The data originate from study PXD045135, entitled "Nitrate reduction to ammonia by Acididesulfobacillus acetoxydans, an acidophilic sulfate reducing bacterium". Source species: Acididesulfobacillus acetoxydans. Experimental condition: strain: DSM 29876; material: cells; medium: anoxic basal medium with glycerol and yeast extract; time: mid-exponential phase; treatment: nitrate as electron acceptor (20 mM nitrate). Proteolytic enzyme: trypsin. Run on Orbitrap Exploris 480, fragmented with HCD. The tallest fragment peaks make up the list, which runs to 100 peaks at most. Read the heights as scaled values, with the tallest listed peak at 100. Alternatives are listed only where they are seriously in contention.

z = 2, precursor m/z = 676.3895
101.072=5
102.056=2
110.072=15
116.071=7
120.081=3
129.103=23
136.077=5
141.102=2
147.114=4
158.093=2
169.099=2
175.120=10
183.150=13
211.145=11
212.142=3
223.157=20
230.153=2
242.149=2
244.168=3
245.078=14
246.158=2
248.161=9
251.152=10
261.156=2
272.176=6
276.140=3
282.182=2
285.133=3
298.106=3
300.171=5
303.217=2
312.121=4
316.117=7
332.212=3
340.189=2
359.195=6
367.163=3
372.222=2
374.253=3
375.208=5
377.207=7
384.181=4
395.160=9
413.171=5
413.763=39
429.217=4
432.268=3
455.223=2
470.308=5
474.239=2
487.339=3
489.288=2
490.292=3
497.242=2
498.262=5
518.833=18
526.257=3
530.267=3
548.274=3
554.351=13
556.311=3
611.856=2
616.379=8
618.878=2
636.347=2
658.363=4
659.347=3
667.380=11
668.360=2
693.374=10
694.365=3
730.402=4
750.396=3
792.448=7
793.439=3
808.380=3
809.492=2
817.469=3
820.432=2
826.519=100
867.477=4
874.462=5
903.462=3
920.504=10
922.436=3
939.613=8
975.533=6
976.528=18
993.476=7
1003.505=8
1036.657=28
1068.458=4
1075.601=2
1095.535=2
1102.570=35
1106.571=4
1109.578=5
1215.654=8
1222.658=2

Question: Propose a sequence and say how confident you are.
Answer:
#1 EDAPLPIELAKR, probability 99%

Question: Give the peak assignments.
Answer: 826.52: y7, 413.76: y7 2+, 1036.66: y9, 518.83: y9 2+, 245.08: b2, 183.15: int. PL-CO, 554.35: y10 2+, 211.15: int. PL, 667.38: parent-H2O 2+, 175.12: y1, 395.16: b4-H2O, 939.61: y8, 616.38: y5, 316.12: b3, 498.26: a5, 413.17: b4, 470.31: y8 2+, 298.11: b3-H2O, 374.25: y3, 487.34: y4, 526.26: b5, 169.10: int. AP, 340.19: int. PIE, 303.22: y2, 282.18: int. APL, 141.10: int. AP-CO, 102.06: a1, 809.49: y7-NH3, 158.09: y1-NH3
Apparently also in the isolation window: KTAATDGYNAIQVGFGEKR, charge 3, m/z 676.02; its peaks: 230.15: b2, 636.35: y5, 693.37: y6, 920.50: y8, 922.44: b9, 993.48: b10